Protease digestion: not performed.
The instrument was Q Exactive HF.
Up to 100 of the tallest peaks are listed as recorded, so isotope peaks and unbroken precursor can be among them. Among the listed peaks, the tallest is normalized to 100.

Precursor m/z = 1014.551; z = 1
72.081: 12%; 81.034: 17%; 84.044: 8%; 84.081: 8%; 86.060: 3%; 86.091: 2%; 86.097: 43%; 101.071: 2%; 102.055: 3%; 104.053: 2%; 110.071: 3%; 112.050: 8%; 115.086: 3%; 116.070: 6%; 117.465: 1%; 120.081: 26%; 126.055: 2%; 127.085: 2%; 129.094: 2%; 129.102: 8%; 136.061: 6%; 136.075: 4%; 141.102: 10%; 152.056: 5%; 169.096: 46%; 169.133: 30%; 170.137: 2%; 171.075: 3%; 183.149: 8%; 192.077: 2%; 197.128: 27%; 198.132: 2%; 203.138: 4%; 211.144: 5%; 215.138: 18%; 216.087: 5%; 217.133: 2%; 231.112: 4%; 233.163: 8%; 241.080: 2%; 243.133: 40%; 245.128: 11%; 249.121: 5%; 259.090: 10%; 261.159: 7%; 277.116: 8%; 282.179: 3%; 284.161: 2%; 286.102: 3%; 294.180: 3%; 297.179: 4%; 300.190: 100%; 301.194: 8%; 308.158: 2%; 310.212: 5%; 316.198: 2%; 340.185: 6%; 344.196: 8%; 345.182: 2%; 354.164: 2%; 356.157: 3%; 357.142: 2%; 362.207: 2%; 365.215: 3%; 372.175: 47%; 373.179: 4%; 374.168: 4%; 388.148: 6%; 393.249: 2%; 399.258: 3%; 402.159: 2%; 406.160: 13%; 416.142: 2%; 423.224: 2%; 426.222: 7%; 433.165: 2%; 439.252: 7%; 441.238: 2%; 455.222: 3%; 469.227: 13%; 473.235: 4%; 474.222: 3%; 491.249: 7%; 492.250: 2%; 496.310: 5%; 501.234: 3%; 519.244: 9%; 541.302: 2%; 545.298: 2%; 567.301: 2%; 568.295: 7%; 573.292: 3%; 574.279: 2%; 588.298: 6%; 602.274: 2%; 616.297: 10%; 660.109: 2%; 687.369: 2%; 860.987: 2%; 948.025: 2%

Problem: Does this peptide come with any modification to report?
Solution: Negative.

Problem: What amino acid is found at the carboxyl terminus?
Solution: Leucine or isoleucine, i.e. L/I.

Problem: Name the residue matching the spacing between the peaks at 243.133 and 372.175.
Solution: Peak-to-peak difference 129.042; matches glutamate (E), residue mass 129.043.

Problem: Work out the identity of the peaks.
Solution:
mz,ion
203.138,y2
300.190,y3
399.258,y4
496.310,y5
243.133,b2
372.175,b3
519.244,b4
616.297,b5
282.179,y3-H2O
501.234,b4-H2O
215.138,a2
491.249,a4
588.298,a5
141.102,PA-CO internal
169.096,PA internal
169.133,PV-CO internal
197.128,PV internal
217.133,FP-CO internal
241.080,EE-H2O internal
245.128,FP internal
249.121,EF-CO internal
259.090,EE internal
277.116,EF internal
294.180,PVP internal
344.196,FPV internal
356.157,EFP-H2O internal
365.215,PVPA internal
374.168,EFP internal
388.148,EEF-H2O internal
406.160,EEF internal
473.235,EFPV internal
72.081,immonium V
84.044,immonium E-H2O
86.097,immonium L/I
102.055,immonium E
120.081,immonium F
170.137,PV-CO internal+i
198.132,PV internal+i
301.194,y3+i
373.179,b3+i
492.250,a4+i

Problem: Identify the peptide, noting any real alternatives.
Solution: IEEFPVPAL
Match confidence: 99%
Next best: none close